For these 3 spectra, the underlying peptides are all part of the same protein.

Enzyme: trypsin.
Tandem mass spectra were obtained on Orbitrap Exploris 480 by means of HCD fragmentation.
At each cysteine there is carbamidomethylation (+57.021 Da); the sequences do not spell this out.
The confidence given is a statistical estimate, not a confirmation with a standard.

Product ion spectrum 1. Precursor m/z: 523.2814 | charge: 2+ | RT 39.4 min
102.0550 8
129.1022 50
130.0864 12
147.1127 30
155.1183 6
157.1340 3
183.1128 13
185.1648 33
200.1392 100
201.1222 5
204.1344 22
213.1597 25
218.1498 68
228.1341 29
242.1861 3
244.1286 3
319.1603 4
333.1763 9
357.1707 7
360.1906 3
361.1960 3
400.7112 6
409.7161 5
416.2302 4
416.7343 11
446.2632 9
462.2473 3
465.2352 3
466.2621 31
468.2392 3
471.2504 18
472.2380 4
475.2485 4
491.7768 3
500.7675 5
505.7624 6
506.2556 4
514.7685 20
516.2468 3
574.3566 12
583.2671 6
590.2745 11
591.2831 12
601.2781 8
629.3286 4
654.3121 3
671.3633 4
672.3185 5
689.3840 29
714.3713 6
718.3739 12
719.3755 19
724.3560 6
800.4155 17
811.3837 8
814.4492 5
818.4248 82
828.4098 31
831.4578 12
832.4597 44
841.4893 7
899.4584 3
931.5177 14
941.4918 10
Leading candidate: NLEDKLDAK [near certain, 99%]
Annotation: 102.0550: imm E, 129.1022: y(1)-H2O, 130.0864: y(1)-NH3, 147.1127: y(1), 200.1392: a(2), 201.1222: y(2)-NH3, 218.1498: y(2), 228.1341: b(2), 242.1861: int. KL, 244.1286: int. DK, 333.1763: y(3), 400.7112: y(7)-H2O^2, 409.7161: y(7)^2, 446.2632: y(4), 466.2621: y(8)^2, 472.2380: int. DKLD, 514.7685: parent-NH3^2, 574.3566: y(5), 583.2671: b(5)-NH3, 689.3840: y(6), 800.4155: y(7)-H2O, 811.3837: b(7)-NH3, 818.4248: y(7), 828.4098: b(7), 931.5177: y(8)
Another precursor seems to contribute: IVIKDGVDGK, 2+, precursor 522.31. Ions: 204.1344: y(2), 213.1597: b(2), 319.1603: y(3), 475.2485: y(5), 590.2745: y(6), 718.3739: y(7), 831.4578: y(8)

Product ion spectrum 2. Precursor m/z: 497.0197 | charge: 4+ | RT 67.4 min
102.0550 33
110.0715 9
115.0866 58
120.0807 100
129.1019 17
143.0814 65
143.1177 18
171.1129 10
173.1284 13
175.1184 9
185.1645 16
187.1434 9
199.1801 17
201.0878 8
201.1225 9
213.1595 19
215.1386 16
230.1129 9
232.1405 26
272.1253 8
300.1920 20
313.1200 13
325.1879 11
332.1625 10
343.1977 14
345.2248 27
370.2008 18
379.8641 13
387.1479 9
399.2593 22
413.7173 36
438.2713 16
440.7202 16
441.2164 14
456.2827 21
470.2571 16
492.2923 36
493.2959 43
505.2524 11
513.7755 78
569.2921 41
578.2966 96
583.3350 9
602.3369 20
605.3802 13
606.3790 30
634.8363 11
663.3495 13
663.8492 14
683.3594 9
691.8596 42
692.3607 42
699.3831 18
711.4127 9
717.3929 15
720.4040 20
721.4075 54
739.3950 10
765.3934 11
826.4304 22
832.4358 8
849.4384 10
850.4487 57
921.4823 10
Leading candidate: QTLLFGGLESISHNANRK [near certain, 99%]
Annotation: 102.0550: imm E, 110.0715: imm H, 120.0807: imm F, 129.1019: y(1)-H2O, 143.1177: int. GL-CO, 171.1129: int. GL, 173.1284: int. SI-CO, 187.1434: int. TL-CO, 201.1225: int. SI, 215.1386: int. TL, 230.1129: b(2), 325.1879: b(3)-H2O, 343.1977: b(3), 370.2008: y(6)^2, 413.7173: y(7)^2, 438.2713: b(4)-H2O, 456.2827: b(4), 470.2571: y(8)^2, 513.7755: y(9)^2, 569.2921: y(10)-H2O^2, 578.2966: y(10)^2, 602.3369: y(5), 634.8363: y(11)^2, 663.3495: y(12)^2, 663.8492: y(12)^2 iso1, 683.3594: b(13)-H2O^2, 691.8596: y(13)^2, 692.3607: b(13)^2, 699.3831: b(7)-H2O, 717.3929: b(7), 739.3950: y(6), 765.3934: y(14)^2, 826.4304: y(7)
Another precursor seems to contribute: AAEDLFIGR, 2+, precursor 496.26. Ions: 143.0814: b(2), 175.1184: y(1), 232.1405: y(2), 272.1253: b(3), 345.2248: y(3), 387.1479: b(4), 492.2923: y(4), 605.3802: y(5), 720.4040: y(6)

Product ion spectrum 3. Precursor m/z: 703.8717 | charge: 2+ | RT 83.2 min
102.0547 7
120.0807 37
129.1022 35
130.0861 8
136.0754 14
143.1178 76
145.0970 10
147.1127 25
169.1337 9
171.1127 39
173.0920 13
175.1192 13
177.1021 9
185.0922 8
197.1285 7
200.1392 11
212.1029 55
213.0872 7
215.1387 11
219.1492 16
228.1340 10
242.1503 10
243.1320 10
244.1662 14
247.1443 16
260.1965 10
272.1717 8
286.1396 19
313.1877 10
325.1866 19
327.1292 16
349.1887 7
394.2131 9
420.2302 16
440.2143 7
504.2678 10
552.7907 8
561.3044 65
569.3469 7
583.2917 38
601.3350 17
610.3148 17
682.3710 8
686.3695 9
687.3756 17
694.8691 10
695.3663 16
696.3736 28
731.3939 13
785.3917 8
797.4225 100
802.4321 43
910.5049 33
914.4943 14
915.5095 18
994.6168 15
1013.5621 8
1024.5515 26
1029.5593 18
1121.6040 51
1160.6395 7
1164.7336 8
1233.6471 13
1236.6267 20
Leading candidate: GIDPNITIYCLK [near certain, 99%]
Annotation: 129.1022: y(1)-H2O, 130.0861: y(1)-NH3, 136.0754: imm Y, 143.1178: a(2), 147.1127: y(1), 171.1127: b(2), 185.0922: int. DP-CO, 197.1285: int. IT-H2O, 200.1392: int. NI-CO, 212.1029: int. PN, 213.0872: int. DP, 215.1387: int. IT, 228.1340: int. NI, 260.1965: y(2), 286.1396: b(3), 325.1866: int. PNI, 327.1292: int. DPN, 420.2302: y(3), 440.2143: int. IDPN, 504.2678: y(8)-NH3^2, 552.7907: y(9)-NH3^2, 561.3044: y(9)^2, 583.2917: y(4), 610.3148: b(6), 694.8691: parent-H2O^2, 695.3663: parent-H2O^2 iso1, 696.3736: y(5), 797.4225: y(6), 910.5049: y(7), 1024.5515: y(8), 1121.6040: y(9), 1236.6267: y(10)

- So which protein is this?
  Phenylalanine--tRNA ligase beta subunit (pheT, A0A6N2S8Z9, Bacteroides intestinalis).

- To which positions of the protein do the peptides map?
  GIDPNITIYCLK (376-387), QTLLFGGLESISHNANRK (563-580), NLEDKLDAK (810-818).

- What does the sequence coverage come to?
  39 of its 820 residues (5%).